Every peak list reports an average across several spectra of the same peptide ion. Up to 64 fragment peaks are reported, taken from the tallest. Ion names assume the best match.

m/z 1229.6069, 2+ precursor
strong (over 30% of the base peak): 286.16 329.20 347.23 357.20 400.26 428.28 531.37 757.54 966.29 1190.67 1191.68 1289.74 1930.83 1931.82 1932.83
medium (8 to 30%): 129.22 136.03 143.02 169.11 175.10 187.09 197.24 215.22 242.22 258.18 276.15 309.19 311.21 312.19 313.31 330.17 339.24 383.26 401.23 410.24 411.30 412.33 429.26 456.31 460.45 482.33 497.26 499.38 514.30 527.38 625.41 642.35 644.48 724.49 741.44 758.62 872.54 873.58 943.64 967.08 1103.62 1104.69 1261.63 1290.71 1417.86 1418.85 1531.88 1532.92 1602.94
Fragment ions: 175.10 y(1); 276.15 y(2); 347.23 y(3); 460.45 y(4); 531.37 y(5); 644.48 y(6); 757.54 y(7); 872.54 y(8); 943.64 y(9); 1103.62 y(10); 1190.67 y(11); 1289.74 y(12); 1417.86 y(13); 966.29 y(18)(2+); 143.02 b(2); 242.22 b(3); 357.20 b(4); 428.28 b(5); 527.38 b(6); 258.18 y(2)-H2O; 514.30 y(5)-NH3; 339.24 b(4)-H2O; 410.24 b(5)-H2O; 400.26 a(5); 499.38 a(6); 329.20 a(4) or y(3)-H2O; 429.26 b(5) isotope; 758.62 y(7) isotope; 1104.69 y(10) isotope; 1191.68 y(11) isotope; 1290.71 y(12) isotope; 1418.85 y(13) isotope
Possible sequences:
1. AAVDAVPAC[+57.0215]AN[+0.9840]QVSC[+57.0215]ADILALATR (about even)
2. AAVDAVPAC[+57.0215]ANQ[+0.9840]VSC[+57.0215]ADILALATR (less likely)
These differ only in where the modification sits.

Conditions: The sample was prepared from Zea mays. Fragmented using HCD. Expect fragment mass errors of up to 0.5 m/z.